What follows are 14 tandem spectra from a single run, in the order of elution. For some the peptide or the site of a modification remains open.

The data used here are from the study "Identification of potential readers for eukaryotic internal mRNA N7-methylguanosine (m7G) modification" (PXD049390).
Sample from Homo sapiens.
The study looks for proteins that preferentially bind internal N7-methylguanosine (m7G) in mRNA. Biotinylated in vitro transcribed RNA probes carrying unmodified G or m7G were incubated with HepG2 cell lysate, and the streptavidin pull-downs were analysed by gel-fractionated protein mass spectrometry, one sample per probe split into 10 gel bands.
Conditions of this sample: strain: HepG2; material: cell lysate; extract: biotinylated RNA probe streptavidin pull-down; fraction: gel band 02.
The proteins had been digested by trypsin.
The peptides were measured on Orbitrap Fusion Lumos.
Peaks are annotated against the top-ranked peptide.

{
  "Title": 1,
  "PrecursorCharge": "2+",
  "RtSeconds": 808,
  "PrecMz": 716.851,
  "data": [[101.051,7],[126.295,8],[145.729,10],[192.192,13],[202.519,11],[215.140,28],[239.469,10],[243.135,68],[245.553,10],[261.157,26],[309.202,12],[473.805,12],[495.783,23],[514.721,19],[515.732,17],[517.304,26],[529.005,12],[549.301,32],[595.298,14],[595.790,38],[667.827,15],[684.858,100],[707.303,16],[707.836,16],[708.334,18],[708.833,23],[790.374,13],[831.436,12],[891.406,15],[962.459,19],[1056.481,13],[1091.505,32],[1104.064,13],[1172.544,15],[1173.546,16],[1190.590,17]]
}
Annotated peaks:
- 261.16: y2 +NK
- 790.37: y6
- 962.46: y8 +AT
- 1091.51: y9 +Q[Deamidated]
- 595.79: y10++ +V
- 243.14: b2 +LE
- 1172.54: b10
- 1173.55: y10-NH3
- 215.14: a2
- 708.33: precursor-NH3++
- 708.83: precursor-NH3++ isotope
Best candidate: LEVQ[Deamidated]ATDREENK (99%)
Mods: deamidation on Q4 | Molecular formula: C58H97N17O25 | Theoretical neutral mass: 1431.6842 Da | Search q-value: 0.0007 | Neutral mass: 1431.687 Da

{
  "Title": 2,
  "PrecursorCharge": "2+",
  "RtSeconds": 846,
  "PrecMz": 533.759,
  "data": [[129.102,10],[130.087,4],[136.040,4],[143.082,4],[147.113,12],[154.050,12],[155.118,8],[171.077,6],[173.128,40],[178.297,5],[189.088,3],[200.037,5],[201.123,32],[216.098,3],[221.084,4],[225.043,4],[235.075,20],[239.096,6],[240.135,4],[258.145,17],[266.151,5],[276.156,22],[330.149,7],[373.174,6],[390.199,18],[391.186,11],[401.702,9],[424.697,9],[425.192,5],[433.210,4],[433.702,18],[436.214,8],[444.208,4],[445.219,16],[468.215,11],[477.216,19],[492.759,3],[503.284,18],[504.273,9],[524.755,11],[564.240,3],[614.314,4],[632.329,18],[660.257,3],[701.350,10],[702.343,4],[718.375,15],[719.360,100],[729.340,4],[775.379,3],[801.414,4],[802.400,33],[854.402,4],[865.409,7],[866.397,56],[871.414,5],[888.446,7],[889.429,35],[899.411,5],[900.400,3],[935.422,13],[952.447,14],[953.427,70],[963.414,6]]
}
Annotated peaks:
- 147.11: y1 +K
- 276.16: y2 +E
- 390.20: y3 +N
- 503.28: y4 +L
- 632.33: y5 +Q[Deamidated]
- 719.36: y6 +S
- 866.40: y7 +M[Oxidation]
- 433.70: y7++
- 953.43: y8 +S
- 477.22: y8++
- 201.12: b2 +LS
- 564.24: b5 +M[Oxidation]SQ[Deamidated]
- 129.10: y1-H2O
- 130.09: y1-NH3
- 258.15: y2-H2O
- 373.17: y3-NH3
- 614.31: y5-H2O
- 701.35: y6-H2O
- 802.40: y7-CH4SO
- 401.70: y7-CH4SO++
- 424.70: y7-H2O++
- 425.19: y7-NH3++
- 889.43: y8-CH4SO
- 935.42: y8-H2O
- 445.22: y8-CH4SO++
- 468.22: y8-H2O++
- 330.15: b3-H2O
- 173.13: a2
- 524.76: precursor-H2O++
- 235.08: int(SM[Oxidation])
- 444.21: int(SQ[Deamidated]LN)
Best candidate: LSM[Oxidation]SQ[Deamidated]LNEK (95%)
Mods: oxidation on M3 and deamidation on Q5 | Molecular formula: C43H75N11O18S | Theoretical neutral mass: 1065.5012 Da | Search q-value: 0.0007 | Neutral mass: 1065.503 Da

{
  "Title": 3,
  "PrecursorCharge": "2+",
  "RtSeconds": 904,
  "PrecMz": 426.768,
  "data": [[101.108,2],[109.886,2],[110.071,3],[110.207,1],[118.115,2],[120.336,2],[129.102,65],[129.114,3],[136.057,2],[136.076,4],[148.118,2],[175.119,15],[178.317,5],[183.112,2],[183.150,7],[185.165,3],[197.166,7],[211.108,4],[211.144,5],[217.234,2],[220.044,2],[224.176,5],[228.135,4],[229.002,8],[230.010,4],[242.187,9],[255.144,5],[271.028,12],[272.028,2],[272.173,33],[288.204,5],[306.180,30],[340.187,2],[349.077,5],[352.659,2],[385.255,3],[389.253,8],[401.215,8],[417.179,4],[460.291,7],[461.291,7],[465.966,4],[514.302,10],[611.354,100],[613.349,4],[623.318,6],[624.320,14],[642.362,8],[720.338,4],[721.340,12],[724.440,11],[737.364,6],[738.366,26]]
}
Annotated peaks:
- 175.12: y1 +R
- 272.17: y2 +P
- 401.22: y3 +E
- 514.30: y4 +I
- 611.35: y5 +P
- 306.18: y5++
- 724.44: y6 +L
- 242.19: b2 +KL
- 255.14: y2-NH3
- 224.18: b2-H2O
- 101.11: a1
- 183.15: int(LP-CO)
- 211.14: int(LP)
- 340.19: int(PIE)
- 129.11: imm(R)
Best candidate: KLPIEPR (99%)
Mods: none | Molecular formula: C39H69N11O10 | Theoretical neutral mass: 851.5229 Da | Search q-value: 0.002 | Neutral mass: 851.521 Da

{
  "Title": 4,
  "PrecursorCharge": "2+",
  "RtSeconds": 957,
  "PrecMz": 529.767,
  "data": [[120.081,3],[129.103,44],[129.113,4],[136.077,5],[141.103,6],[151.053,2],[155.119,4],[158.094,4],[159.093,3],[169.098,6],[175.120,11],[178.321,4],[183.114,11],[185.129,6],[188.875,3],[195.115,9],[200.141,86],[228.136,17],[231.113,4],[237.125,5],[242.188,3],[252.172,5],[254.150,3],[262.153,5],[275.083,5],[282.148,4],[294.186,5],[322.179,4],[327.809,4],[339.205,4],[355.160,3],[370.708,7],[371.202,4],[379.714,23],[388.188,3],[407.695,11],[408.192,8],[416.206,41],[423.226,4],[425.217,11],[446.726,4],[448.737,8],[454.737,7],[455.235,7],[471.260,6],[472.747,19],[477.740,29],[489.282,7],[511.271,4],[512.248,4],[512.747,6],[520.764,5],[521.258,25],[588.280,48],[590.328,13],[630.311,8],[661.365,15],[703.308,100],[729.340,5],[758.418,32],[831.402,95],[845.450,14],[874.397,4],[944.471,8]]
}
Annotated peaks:
- 175.12: y1 +R
- 262.15: y2 +S
- 425.22: y3 +Y
- 588.28: y4 +Y
- 703.31: y5 +D
- 831.40: y6 +K
- 416.21: y6++
- 472.75: y7++ +L
- 228.14: b2 +NL
- 471.26: b4 +KD
- 158.09: y1-NH3
- 408.19: y3-NH3
- 407.70: y6-NH3++
- 339.21: b3-NH3
- 200.14: a2
- 520.76: precursor-H2O++
- 521.26: precursor-NH3++
- 242.19: int(LK)
- 129.11: imm(R)
- 136.08: imm(Y)
Best candidate: NLKDYYSR (99%)
Mods: none | Molecular formula: C47H71N13O15 | Theoretical neutral mass: 1057.5193 Da | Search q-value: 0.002 | Neutral mass: 1057.519 Da

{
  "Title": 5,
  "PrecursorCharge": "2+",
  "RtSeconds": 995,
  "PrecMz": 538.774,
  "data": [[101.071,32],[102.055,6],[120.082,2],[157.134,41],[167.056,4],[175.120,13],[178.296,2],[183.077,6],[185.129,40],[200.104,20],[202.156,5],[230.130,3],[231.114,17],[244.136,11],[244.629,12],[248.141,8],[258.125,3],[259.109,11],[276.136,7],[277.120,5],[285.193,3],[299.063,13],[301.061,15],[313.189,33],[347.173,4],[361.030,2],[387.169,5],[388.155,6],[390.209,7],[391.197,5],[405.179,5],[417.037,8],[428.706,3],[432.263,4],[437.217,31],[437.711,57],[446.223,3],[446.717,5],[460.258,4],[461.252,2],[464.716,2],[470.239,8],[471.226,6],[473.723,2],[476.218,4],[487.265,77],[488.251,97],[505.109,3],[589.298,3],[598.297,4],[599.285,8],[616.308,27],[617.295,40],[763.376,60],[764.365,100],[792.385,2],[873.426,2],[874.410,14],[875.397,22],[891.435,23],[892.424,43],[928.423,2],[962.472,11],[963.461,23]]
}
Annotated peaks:
- 175.12: y1 +R
- 391.20: y3 +SQ[Deamidated]
- 488.25: y4 +P
- 244.63: y4++
- 617.30: y5 +E
- 764.37: y6 +F
- 892.42: y7 +Q
- 446.72: y7++
- 963.46: y8 +A
- 185.13: b2 +LA
- 313.19: b3 +Q
- 460.26: b4 +F
- 589.30: b5 +E
- 470.24: y4-H2O
- 471.23: y4-NH3
- 599.29: y5-H2O
- 874.41: y7-H2O
- 875.40: y7-NH3
- 437.71: y7-H2O++
- 473.72: y8-NH3++
- 157.13: a2
- 285.19: a3
- 432.26: a4
- 200.10: int(AQ)
- 248.14: int(QF-CO)
- 259.11: int(FE-H2O)
- 276.14: int(QF)
- 277.12: int(FE)
- 347.17: int(AQF)
- 387.17: int(QFE-H2O)
- 405.18: int(QFE)
- 476.22: int(AQFE)
- 101.07: imm(Q)
- 102.06: imm(E)
- 120.08: imm(F)
Best candidate: LAQFEPSQ[Deamidated]R (98%)
Mods: deamidation on Q8 | Molecular formula: C47H73N13O16 | Theoretical neutral mass: 1075.5298 Da | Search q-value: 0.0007 | Neutral mass: 1075.533 Da

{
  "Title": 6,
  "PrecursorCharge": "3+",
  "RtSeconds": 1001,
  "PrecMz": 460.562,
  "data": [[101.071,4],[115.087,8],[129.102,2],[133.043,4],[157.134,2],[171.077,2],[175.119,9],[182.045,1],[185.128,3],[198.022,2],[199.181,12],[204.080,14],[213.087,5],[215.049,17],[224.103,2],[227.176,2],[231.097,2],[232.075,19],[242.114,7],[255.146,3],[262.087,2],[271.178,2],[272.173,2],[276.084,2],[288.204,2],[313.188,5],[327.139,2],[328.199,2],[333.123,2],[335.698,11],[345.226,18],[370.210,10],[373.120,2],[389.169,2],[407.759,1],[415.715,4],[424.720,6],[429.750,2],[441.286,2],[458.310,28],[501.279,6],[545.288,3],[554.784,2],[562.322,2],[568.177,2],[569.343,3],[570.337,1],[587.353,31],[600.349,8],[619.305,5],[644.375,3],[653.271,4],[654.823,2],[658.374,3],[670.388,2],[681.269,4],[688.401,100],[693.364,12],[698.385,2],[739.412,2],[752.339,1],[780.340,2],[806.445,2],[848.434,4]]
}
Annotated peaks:
- 175.12: y1 +R
- 272.17: y2 +P
- 501.28: y4 +TQ
- 600.35: y5 +V
- 619.31: y10++
- 654.82: y11++ +A
- 568.18: b5
- 681.27: b6 +I
- 780.34: b7 +V
- 255.15: y2-NH3
- 115.09: a2
- 653.27: a6
- 752.34: a7
- 101.07: imm(Q)
- 133.04: imm(C(cam))
Best candidate: AAEC[Carbamidomethyl]NIVVTQPR, carrying a sodium ion in place of a proton (+21.982 Da) at an undetermined site (40%) or anything else (60%)
Neutral mass: 1378.664 Da

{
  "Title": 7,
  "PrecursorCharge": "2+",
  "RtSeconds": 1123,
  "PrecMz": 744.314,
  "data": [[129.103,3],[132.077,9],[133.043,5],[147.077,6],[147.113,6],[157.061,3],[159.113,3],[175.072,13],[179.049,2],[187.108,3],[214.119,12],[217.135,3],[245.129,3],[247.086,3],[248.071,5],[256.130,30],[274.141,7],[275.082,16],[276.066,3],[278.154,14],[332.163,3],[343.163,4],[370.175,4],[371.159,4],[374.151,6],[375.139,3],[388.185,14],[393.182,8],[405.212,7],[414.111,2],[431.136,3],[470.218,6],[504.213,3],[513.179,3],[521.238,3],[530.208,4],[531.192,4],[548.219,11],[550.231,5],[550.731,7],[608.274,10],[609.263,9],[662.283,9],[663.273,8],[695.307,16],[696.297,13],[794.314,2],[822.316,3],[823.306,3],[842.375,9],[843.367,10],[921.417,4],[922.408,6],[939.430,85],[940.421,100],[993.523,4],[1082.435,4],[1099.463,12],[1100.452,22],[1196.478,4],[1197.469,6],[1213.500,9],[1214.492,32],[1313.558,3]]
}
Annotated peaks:
- 147.11: y1 +K
- 278.15: y2 +M
- 393.18: y3 +D
- 521.24: y4 +Q
- 608.27: y5 +S
- 695.31: y6 +S
- 842.38: y7 +F
- 939.43: y8 +P
- 470.22: y8++
- 1099.46: y9 +C[Carbamidomethyl]
- 550.23: y9++
- 1213.50: y10 +N
- 175.07: b2 +SS
- 274.14: b3 +V
- 388.19: b4 +N
- 548.22: b5 +C[Carbamidomethyl]
- 129.10: y1-H2O
- 504.21: y4-NH3
- 921.42: y8-H2O
- 922.41: y8-NH3
- 1082.44: y9-NH3
- 1196.48: y10-NH3
- 157.06: b2-H2O
- 256.13: b3-H2O
- 370.18: b4-H2O
- 371.16: b4-NH3
- 530.21: b5-H2O
- 531.19: b5-NH3
- 147.08: a2
- 159.11: int(SV-CO)
- 187.11: int(SV)
- 214.12: int(VN)
- 217.14: int(PF-CO)
- 245.13: int(PF)
- 247.09: int(NC[Carbamidomethyl]-CO)
- 275.08: int(NC[Carbamidomethyl])
- 332.16: int(PFS)
- 374.15: int(VNC[Carbamidomethyl])
- 662.28: int(PFSSQD)
- 133.04: imm(C(cam))
- 550.73: y9++ isotope
Best candidate: SSVNC[Carbamidomethyl]PFSSQDMK selected as M+1 (80%) or SSVNC[Carbamidomethyl]PFSSQ[Deamidated]DMK (5%) or anything else (15%)
Neutral mass: 1486.613 Da (M+1 peak)

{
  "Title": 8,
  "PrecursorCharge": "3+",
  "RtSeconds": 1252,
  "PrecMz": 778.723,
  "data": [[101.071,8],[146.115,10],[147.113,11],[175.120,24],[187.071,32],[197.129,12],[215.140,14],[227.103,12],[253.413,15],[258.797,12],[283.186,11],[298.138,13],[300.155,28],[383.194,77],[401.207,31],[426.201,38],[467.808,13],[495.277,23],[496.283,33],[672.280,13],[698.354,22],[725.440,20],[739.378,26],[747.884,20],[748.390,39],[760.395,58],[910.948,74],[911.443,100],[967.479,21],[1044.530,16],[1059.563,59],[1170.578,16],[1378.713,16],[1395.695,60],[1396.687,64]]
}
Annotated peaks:
- 147.11: y1 +K
- 725.44: y7
- 1170.58: y11
- 1395.70: y13 +PQ
- 698.35: y13++
- 910.95: y17++
- 967.48: y18++ +L
- 187.07: b2 +DA
- 300.16: b3 +L
- 401.21: b4 +T
- 383.19: b4-H2O
- 496.28: b5-H2O
- 197.13: int(LT-H2O)
- 215.14: int(LT)
- 227.10: int(PE)
- 426.20: int(PEAQ)
- 101.07: imm(Q)
- 911.44: y17++ isotope
- 1396.69: y13 isotope
Best candidate: DALTLPEAQPQNSEN[Deamidated]GALHVTK (75%) or DALTLPEAQPQN[Deamidated]SENGALHVTK (10%) or anything else (15%)
Neutral mass: 2333.147 Da

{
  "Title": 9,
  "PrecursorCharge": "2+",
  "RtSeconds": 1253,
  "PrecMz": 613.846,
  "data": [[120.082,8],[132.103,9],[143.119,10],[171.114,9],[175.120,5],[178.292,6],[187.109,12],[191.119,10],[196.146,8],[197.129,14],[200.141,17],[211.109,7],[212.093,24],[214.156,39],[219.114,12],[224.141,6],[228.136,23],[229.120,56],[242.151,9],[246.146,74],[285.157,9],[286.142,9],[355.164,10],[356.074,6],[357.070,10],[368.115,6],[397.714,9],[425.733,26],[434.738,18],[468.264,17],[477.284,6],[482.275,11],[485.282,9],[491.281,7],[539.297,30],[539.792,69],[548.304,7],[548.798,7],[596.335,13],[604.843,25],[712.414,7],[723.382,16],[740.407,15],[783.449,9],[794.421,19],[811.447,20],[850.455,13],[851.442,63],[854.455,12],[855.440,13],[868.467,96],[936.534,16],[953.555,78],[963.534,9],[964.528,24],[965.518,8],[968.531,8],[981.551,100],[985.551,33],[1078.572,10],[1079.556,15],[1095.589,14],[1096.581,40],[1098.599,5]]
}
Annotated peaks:
- 132.10: y1 +L
- 246.15: y2 +N
- 985.55: y10
- 242.15: b2 +QI
- 485.28: b4 +SR
- 740.41: b7 +PSA
- 811.45: b8 +A
- 868.47: b9 +G
- 434.74: b9++
- 981.55: b10 +I
- 491.28: b10++
- 1095.59: b11 +N
- 548.30: b11++
- 228.14: y2-H2O
- 229.12: y2-NH3
- 968.53: y10-NH3
- 224.14: b2-H2O
- 468.26: b4-NH3
- 723.38: b7-NH3
- 794.42: b8-NH3
- 397.71: b8-NH3++
- 850.46: b9-H2O
- 851.44: b9-NH3
- 425.73: b9-H2O++
- 963.53: b10-H2O
- 964.53: b10-NH3
- 482.28: b10-H2O++
- 1078.57: b11-NH3
- 539.30: b11-H2O++
- 539.79: b11-NH3++
- 214.16: a2
- 712.41: a7
- 783.45: a8
- 953.56: a10
- 604.84: precursor-H2O++
- 143.12: int(GI-CO)
- 171.11: int(GI)
- 285.16: int(GIN)
Best candidate: QISRPSAAGINL (99%)
Mods: none | Molecular formula: C52H91N17O17 | Theoretical neutral mass: 1225.6779 Da | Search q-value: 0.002 | Neutral mass: 1225.677 Da

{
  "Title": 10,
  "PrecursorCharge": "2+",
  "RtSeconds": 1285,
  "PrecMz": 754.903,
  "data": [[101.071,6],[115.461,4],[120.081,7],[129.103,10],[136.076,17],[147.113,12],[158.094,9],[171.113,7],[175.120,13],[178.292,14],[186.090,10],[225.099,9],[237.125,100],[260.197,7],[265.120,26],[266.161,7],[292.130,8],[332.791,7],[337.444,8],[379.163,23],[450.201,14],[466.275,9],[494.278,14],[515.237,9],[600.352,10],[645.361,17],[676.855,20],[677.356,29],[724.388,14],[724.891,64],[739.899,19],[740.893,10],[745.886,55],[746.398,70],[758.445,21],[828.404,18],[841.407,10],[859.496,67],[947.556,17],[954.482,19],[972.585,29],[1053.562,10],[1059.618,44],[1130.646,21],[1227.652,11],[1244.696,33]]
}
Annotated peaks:
- 147.11: y1 +K
- 260.20: y2 +L
- 645.36: y5 +Q[Deamidated]QQ
- 758.45: y6 +L
- 859.50: y7 +T
- 972.59: y8 +I
- 1059.62: y9 +S
- 1130.65: y10 +A
- 1244.70: y11 +N
- 265.12: b2 +TY
- 379.16: b3 +N
- 450.20: b4 +A
- 129.10: y1-H2O
- 1227.65: y11-NH3
- 237.13: a2
- 746.40: precursor-NH3++
- 158.09: int(NA-CO)
- 186.09: int(NA)
- 101.07: imm(Q)
- 136.08: imm(Y)
Best candidate: TYNASITLQ[Deamidated]QQLK (35%) or TYNASITLQQ[Deamidated]QLK (35%) or TYNASITLQQQ[Deamidated]LK (30%)
Neutral mass: 1507.791 Da

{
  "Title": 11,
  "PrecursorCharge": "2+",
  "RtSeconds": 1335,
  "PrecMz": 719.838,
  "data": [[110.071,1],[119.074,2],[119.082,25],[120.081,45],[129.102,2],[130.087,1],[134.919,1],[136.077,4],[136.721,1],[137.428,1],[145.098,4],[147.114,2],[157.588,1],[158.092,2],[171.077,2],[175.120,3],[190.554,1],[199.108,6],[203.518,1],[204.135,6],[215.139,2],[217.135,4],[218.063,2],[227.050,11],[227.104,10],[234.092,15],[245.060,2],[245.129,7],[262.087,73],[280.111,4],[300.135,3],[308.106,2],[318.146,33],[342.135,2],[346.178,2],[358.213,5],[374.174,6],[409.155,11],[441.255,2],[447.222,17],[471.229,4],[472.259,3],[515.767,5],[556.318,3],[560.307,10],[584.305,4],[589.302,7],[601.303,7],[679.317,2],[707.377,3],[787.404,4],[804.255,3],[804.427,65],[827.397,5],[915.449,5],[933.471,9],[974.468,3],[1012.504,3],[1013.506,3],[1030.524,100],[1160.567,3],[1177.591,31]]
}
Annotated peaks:
- 147.11: y1 +K
- 204.14: y2 +G
- 447.22: y4 +NE
- 560.31: y5 +I
- 707.38: y6 +F
- 804.43: y7 +P
- 933.47: y8 +E
- 1030.52: y9 +P
- 515.77: y9++
- 1177.59: y10 +F
- 589.30: y10++
- 262.09: b2 +TC[Carbamidomethyl]
- 409.16: b3 +F
- 129.10: y1-H2O
- 130.09: y1-NH3
- 787.40: y7-NH3
- 1013.51: y9-NH3
- 1160.57: y10-NH3
- 234.09: a2
- 199.11: int(PE-CO)
- 217.14: int(FP-CO)
- 227.10: int(PE)
- 245.13: int(FP)
- 280.11: int(C[Carbamidomethyl]F-CO)
- 308.11: int(C[Carbamidomethyl]F)
- 358.21: int(PFI)
- 374.17: int(FPE)
- 471.23: int(FPEP)
- 472.26: int(PFIN)
- 601.30: int(PFINE)
- 120.08: imm(F)
Best candidate: TC[Carbamidomethyl]FPEPFINEGK (99%)
Mods: carbamidomethylation on C2 | Molecular formula: C65H95N15O20S | Theoretical neutral mass: 1437.6599 Da | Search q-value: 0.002 | Neutral mass: 1437.661 Da

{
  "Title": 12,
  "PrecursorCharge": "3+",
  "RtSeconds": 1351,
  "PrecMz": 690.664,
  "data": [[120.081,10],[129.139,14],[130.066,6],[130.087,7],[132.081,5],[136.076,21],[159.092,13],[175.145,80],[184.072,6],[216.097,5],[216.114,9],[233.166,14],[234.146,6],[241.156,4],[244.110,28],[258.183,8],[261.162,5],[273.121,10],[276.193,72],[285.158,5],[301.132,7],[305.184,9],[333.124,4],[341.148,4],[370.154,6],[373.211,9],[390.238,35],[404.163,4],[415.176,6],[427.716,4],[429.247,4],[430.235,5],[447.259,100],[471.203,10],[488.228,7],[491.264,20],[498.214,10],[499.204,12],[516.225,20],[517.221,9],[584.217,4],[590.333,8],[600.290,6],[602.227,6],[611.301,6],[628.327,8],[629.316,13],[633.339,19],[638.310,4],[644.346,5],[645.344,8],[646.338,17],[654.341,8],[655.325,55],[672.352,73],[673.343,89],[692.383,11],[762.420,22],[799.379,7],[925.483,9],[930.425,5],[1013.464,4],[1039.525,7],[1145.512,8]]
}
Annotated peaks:
- 234.15: y2 +SK
- 305.18: y3 +A
- 491.26: y4 +W
- 590.33: y5 +V
- 762.42: y7 +AT
- 925.48: y8 +Y
- 1039.53: y9 +N
- 261.16: b2 +LF
- 799.38: b7
- 930.43: b8 +M
- 1145.51: b10 +TN
- 130.09: y1-NH3
- 1013.46: b9-H2O
- 233.17: a2
- 120.08: imm(F)
- 136.08: imm(Y)
- 159.09: imm(W)
Best candidate: LFTAHNN[Deamidated]MTNYATVWASK (50%) or LFTAHN[Deamidated]NMTNYATVWASK (45%)
Neutral mass: 2068.970 Da

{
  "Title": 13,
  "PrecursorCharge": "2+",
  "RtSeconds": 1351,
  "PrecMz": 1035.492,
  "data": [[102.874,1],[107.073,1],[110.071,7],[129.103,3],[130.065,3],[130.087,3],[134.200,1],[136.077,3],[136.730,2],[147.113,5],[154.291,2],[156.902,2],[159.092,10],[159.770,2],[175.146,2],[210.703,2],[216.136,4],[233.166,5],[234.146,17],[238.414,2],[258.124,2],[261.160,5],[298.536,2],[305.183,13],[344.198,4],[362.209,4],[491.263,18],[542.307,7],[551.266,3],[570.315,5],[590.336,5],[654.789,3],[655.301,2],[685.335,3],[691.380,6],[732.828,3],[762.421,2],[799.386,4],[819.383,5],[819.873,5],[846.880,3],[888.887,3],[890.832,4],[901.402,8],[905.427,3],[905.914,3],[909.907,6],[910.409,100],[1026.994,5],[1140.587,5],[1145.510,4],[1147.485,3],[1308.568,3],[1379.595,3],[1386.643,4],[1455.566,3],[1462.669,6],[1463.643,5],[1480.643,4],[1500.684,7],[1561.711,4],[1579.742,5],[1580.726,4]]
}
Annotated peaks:
- 147.11: y1 +K
- 234.15: y2 +S
- 305.18: y3 +A
- 491.26: y4 +W
- 590.34: y5 +V
- 691.38: y6 +T
- 762.42: y7 +A
- 1140.59: y10 +TNY
- 1386.64: y12 +N[Deamidated]M
- 1500.68: y13 +N
- 819.38: y14++ +H
- 905.43: y16++ +TA
- 261.16: b2 +LF
- 362.21: b3 +T
- 799.39: b7
- 1145.51: b10 +MTN
- 1308.57: b11 +Y
- 654.79: b11++
- 1379.60: b12 +A
- 1480.64: b13 +T
- 1579.74: b14 +V
- 129.10: y1-H2O
- 130.09: y1-NH3
- 216.14: y2-H2O
- 344.20: b3-H2O
- 1462.67: b13-H2O
- 1463.64: b13-NH3
- 1561.71: b14-H2O
- 909.91: b16-H2O++
- 910.41: b16-NH3++
- 233.17: a2
- 1026.99: precursor-NH3++
- 258.12: int(WA)
- 110.07: imm(H)
- 136.08: imm(Y)
- 159.09: imm(W)
Best candidate: LFTAHNN[Deamidated]MTNYATVWASK (50%) or LFTAHN[Deamidated]NMTNYATVWASK (45%)
Neutral mass: 2068.969 Da

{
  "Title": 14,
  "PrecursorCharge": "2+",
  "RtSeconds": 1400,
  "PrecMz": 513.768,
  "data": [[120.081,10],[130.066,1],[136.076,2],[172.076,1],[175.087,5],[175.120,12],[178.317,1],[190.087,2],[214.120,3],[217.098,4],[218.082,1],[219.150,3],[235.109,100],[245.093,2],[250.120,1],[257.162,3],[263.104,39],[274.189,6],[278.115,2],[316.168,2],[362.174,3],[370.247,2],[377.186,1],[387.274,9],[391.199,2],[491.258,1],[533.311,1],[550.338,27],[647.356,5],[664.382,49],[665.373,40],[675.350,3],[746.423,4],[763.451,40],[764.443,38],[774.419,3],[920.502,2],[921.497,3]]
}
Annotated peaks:
- 175.12: y1 +R
- 274.19: y2 +V
- 387.27: y3 +L
- 550.34: y4 +Y
- 764.44: y6 +VN[Deamidated]
- 263.10: b2 +DF
- 362.17: b3 +V
- 257.16: y2-NH3
- 370.25: y3-NH3
- 533.31: y4-NH3
- 245.09: b2-H2O
- 235.11: a2
- 120.08: imm(F)
- 136.08: imm(Y)
Best candidate: DFVN[Deamidated]YLVR (80%) or DFVNYLVR selected as M+1 (15%)
Neutral mass: 1025.521 Da